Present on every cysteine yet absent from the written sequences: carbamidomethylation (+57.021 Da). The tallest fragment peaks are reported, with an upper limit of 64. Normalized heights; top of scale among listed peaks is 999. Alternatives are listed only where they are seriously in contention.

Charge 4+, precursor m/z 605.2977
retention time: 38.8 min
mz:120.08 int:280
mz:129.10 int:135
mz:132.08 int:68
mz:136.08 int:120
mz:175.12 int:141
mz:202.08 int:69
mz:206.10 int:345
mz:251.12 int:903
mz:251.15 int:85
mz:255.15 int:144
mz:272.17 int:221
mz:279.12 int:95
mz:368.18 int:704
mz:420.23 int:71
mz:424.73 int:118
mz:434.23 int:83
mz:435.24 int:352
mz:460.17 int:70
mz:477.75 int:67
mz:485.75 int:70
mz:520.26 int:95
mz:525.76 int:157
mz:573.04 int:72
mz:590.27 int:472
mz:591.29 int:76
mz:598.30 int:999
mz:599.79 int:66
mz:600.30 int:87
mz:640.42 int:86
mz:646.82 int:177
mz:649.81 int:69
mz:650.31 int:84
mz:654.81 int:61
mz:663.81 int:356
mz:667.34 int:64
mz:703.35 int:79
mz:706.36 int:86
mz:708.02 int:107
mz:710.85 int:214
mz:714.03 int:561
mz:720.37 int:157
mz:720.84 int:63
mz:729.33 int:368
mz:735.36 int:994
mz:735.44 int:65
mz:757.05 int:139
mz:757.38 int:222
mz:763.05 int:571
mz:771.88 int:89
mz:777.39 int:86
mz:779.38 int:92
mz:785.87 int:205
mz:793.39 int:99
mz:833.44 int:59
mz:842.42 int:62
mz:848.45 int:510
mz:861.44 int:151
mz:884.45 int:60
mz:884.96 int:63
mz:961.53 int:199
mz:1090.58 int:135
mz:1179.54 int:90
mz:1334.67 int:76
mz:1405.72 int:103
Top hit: MFSERPLHSNEEIIHYYPR - 0.99
Modifications: none
Formula: C109H160N30O31S
Explained intensity: 68%
Backbone bonds with an ion: 14 of 18
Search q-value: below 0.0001
From protein: Small ribosomal subunit protein mS33 (LOC113508101, A0A7E5X367)
Protein positions: 47-65
Measured neutral mass: 2417.162 Da
Order taken from the database: S3-R5, P6-L7, N10-E11
Peak assignments:
mz:120.08 int:280 imm(F)
mz:129.10 int:135 none
mz:132.08 int:68 none
mz:136.08 int:120 imm(Y)
mz:175.12 int:141 y1+
mz:202.08 int:69 int SN
mz:206.10 int:345 none
mz:251.12 int:903 a2+
mz:251.15 int:85 int LH
mz:255.15 int:144 y2-NH3+
mz:272.17 int:221 y2+
mz:279.12 int:95 b2+
mz:368.18 int:704 y5++
mz:420.23 int:71 none
mz:424.73 int:118 y6++
mz:434.23 int:83 none
mz:435.24 int:352 y3+
mz:460.17 int:70 int SNEE
mz:477.75 int:67 none
mz:485.75 int:70 none
mz:520.26 int:95 int FSER
mz:525.76 int:157 none
mz:573.04 int:72 none
mz:590.27 int:472 none
mz:591.29 int:76 b10-H2O++
mz:598.30 int:999 y4+
mz:599.79 int:66 none
mz:600.30 int:87 none
mz:640.42 int:86 none
mz:646.82 int:177 none
mz:649.81 int:69 none
mz:650.31 int:84 none
mz:654.81 int:61 none
mz:663.81 int:356 none
mz:667.34 int:64 y10++
mz:703.35 int:79 none
mz:706.36 int:86 none
mz:708.02 int:107 none
mz:710.85 int:214 y11++
mz:714.03 int:561 y17+++
mz:720.37 int:157 none
mz:720.84 int:63 none
mz:729.33 int:368 b12++
mz:735.36 int:994 y5+
mz:735.44 int:65 none
mz:757.05 int:139 none
mz:757.38 int:222 none
mz:763.05 int:571 y18+++
mz:771.88 int:89 none
mz:777.39 int:86 none
mz:779.38 int:92 y12++
mz:785.87 int:205 b13++
mz:793.39 int:99 none
mz:833.44 int:59 a7+
mz:842.42 int:62 b14++
mz:848.45 int:510 y6+
mz:861.44 int:151 b7+
mz:884.45 int:60 y14++
mz:884.96 int:63 none
mz:961.53 int:199 y7+
mz:1090.58 int:135 y8+
mz:1179.54 int:90 none
mz:1334.67 int:76 none
mz:1405.72 int:103 none

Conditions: Species: Trichoplusia ni. The protease here was trypsin. Fragmentation by HCD; spectra measured on Orbitrap Exploris 480.